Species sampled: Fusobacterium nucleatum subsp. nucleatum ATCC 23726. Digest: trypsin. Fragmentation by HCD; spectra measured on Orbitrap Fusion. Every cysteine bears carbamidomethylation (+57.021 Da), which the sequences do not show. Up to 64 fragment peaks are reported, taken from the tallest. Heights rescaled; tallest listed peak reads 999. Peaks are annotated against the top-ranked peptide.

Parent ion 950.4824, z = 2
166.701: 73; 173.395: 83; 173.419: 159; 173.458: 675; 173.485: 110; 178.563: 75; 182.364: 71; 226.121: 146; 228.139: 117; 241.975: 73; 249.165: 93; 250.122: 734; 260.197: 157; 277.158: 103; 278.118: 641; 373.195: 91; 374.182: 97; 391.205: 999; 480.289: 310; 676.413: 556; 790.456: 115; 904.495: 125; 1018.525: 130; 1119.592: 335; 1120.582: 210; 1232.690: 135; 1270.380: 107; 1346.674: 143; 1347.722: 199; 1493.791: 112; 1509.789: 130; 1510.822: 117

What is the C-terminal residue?
Residue: lysine (K).

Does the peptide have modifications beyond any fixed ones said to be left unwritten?
Modifications to report: none.

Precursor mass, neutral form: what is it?
1898.950 Da. Working: subtract the proton mass 1.00728 from the m/z, then multiply by 2.

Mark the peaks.
y2 +LK (260.197); y4 +GY (480.289); y6 +PV (676.413); y7 +N (790.456); y8 +N (904.495); y10 +TN (1119.592); y11 +L (1232.690); y13 +YN (1509.789); b2 +NY (278.118); b3 +L (391.205); b3-H2O (373.195); b3-NH3 (374.182); a2 (250.122); internal-NL (228.139); internal-YL-CO (249.165); internal-YL (277.158)

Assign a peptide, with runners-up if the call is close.
- NYLYNLTNNNPVGYLK (99%)

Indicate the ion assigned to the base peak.
The signal at m/z 391.205 corresponds to b3, namely the first 3 residues (NYL), charge 1+.

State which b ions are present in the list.
b2 and b3.

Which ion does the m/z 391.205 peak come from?
The ion at m/z 391.205 is b3, corresponding to the first 3 residues (NYL), charge 1+.

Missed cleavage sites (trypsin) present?
None present.